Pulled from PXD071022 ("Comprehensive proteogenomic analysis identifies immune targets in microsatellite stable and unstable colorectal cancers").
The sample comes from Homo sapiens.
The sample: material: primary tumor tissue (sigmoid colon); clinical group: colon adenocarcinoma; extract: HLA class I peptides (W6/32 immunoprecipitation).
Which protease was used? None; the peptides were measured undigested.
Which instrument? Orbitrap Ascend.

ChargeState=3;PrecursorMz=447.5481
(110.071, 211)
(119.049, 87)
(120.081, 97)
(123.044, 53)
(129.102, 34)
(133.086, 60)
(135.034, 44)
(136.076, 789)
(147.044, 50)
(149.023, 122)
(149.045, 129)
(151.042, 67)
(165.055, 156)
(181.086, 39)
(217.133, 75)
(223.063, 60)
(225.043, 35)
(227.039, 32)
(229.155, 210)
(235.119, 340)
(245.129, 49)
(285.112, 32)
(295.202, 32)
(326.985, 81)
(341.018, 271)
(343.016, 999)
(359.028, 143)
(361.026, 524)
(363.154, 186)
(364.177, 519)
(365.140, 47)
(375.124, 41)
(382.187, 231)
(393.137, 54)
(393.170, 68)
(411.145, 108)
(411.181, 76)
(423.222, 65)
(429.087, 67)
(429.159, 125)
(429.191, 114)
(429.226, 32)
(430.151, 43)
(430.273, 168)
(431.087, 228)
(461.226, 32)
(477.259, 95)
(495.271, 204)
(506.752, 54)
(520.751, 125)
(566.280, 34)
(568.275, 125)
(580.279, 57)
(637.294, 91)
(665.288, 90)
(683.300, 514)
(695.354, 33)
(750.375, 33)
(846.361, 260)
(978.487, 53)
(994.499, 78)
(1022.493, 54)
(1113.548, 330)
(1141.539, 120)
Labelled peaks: 110.071 immonium H, 120.081 immonium F, 136.076 immonium Y, 217.133 int. PF-CO, 235.119 b2, 245.129 int. PF, 364.177 b3-H2O, 382.187 b3, 477.259 b4-H2O, 495.271 b4, 520.751 b8-H2O++, 568.275 y4, 580.279 b9++, 665.288 y5-H2O, 683.300 y5, 846.361 y6, 1141.539 b9-H2O
Match: HPFLYDRETY
Confidence: confident, 99%
Other contenders: n/a
Modifications: none | Molecular formula: C63H85N15O18 | Monoisotopic mass: 1339.6197 Da | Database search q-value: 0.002 | Protein: Structural maintenance of chromosomes flexible hinge domain-containing protein 1 (SMCHD1, A6NHR9) | Location: 430-439 | Organism: Homo sapiens | Precursor neutral mass: 1339.622 Da | Stretches of unproven order: H1-P2, R7-T9